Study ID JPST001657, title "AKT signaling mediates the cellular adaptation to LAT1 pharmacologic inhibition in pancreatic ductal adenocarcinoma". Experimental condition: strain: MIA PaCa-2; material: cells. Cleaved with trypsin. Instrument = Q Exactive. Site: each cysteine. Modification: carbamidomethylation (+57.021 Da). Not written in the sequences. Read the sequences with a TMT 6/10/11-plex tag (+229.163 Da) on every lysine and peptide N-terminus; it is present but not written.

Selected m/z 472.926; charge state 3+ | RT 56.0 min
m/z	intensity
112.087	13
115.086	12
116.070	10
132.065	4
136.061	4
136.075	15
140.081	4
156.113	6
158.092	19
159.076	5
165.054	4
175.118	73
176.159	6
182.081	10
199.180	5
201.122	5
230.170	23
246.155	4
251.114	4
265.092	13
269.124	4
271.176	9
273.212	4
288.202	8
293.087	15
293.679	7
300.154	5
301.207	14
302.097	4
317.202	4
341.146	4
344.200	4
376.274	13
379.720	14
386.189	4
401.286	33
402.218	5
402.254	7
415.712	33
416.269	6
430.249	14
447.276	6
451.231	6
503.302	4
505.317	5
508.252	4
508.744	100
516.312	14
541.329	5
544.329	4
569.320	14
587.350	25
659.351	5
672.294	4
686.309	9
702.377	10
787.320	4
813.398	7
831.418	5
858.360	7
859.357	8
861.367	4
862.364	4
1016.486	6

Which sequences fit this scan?
AEREN[Deamidated]ADIIR
Reliability: 99%
Could also be: none in contention

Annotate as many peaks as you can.
175.118 -> y1 | 288.202 -> y2 | 401.286 -> y3 | 516.312 -> y4 | 587.350 -> y5 | 702.377 -> y6 | 831.418 -> y7 | 301.207 -> b1 | 430.249 -> b2 | 293.679 -> b3++ | 415.712 -> b5++ | 451.231 -> b6++ | 1016.486 -> b7 | 508.744 -> b7++ | 158.092 -> y1-NH3 | 271.176 -> y2-NH3 | 569.320 -> b3-NH3 | 813.398 -> b5-NH3 | 273.212 -> a1 | 402.254 -> a2 | 300.154 -> int ADI | 302.097 -> int N[Deamidated]AD | 112.087 -> imm. R-NH3 | 230.170 -> whole tag

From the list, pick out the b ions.
b1, b2, b3, b5, b6 and b7.

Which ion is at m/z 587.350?
mz=587.350; ion=y5; description=the last 5 residues (ADIIR), charge 1+

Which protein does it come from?
ATPase family AAA domain-containing protein 3A (ATAD3A, Q9NVI7), residues 199 to 208; number of other genes with the same peptide: 1.